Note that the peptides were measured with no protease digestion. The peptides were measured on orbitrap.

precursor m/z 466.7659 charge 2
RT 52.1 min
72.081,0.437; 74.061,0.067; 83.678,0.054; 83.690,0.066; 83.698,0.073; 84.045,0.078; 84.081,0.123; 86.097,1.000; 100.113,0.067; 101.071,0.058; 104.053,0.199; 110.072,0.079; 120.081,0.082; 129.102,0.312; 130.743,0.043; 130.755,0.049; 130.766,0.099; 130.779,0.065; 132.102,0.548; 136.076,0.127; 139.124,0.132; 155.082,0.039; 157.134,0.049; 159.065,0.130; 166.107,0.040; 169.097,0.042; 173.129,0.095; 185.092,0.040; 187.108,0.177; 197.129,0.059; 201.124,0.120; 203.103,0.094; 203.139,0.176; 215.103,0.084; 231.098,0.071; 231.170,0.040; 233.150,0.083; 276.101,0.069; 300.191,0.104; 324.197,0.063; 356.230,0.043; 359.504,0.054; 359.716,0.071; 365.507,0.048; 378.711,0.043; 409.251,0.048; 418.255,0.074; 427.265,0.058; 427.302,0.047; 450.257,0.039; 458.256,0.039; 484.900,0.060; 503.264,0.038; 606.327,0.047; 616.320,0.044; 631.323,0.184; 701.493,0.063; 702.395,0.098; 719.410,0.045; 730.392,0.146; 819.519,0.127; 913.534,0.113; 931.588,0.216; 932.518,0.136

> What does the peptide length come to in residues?
It has 9 residues.

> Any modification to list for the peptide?
No reportable modification.

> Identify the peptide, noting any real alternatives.
#1 SGMVKQVAL: 0.99

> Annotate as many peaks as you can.
Imm-V 72.081
Imm-Q-NH3 84.045
Imm-K-NH3 84.081
Imm-L/I 86.097
Imm-Q 101.071
Imm-M 104.053
y1 132.102
y2 203.139
b3 276.101
internal-VKQ 356.230
internal-KQVA 427.265
precursor-NH3(2+) 458.256
b5 503.264
b6 631.323
a7 702.395
b7 730.392
precursor 932.518

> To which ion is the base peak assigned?
The peak at m/z 86.097 belongs to Imm-L/I, i.e. the immonium ion of leucine or isoleucine.

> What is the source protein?
Golgi-resident adenosine 3',5'-bisphosphate 3'-phosphatase (BPNT2, Q9NX62), residues 246 to 254.